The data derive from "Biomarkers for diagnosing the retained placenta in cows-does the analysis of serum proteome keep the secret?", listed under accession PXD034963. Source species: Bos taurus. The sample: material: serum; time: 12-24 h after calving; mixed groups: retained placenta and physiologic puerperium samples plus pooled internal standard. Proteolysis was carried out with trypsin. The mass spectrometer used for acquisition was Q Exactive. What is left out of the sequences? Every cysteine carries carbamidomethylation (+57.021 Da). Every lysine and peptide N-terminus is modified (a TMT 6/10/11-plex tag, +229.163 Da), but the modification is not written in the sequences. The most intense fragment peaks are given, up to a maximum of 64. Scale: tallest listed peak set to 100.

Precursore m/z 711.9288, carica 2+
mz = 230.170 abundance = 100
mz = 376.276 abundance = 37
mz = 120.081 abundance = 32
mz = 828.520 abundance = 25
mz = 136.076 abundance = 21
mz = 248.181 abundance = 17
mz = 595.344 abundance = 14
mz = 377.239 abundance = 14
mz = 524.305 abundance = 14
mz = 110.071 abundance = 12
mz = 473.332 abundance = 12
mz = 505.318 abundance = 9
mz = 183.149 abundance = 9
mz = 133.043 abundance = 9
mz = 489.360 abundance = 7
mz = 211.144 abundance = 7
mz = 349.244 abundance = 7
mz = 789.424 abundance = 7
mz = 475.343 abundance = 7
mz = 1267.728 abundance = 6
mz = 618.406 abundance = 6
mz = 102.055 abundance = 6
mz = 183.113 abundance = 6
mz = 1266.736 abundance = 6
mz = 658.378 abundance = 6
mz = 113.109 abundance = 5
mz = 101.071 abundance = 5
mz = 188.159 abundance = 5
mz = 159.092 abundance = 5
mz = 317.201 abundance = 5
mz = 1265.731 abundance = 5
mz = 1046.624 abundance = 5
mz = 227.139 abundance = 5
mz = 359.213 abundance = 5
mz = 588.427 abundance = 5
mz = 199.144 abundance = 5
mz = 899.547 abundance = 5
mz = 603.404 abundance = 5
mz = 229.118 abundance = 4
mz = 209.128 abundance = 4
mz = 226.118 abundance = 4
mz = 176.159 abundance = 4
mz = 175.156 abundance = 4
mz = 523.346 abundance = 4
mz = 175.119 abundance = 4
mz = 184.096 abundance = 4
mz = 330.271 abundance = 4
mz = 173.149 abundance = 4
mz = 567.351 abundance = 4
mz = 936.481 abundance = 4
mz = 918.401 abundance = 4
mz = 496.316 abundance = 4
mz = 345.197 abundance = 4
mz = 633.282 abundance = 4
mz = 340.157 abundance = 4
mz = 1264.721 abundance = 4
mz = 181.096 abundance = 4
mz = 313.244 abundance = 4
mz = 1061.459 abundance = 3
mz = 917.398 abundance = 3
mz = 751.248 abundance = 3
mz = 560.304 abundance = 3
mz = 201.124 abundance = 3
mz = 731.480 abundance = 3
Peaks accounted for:
- Imm-Q, 101.071
- Imm-F, 120.081
- intact tag, 230.170
- a1, 349.244
- y1, 376.276
- b1, 377.239
- y2, 489.360
- a2, 496.316
- b2, 524.305
- a3, 567.351
- b3, 595.344
- y3, 603.404
- y5, 828.520
- y6, 899.547
- y7, 1046.624
Potential peptides:
1. FFAPQNLK: 99%
Mods: only the fixed ones; Monoisotopic mass: 1421.8437 Da; Explained intensity: 50%; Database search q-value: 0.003; From protein: Inter-alpha-trypsin inhibitor heavy chain H1 (ITIH1, Q0VCM5); Taxon: Bos taurus; Neutral mass: 1421.843 Da; Order not shown by the fragments: P4-Q5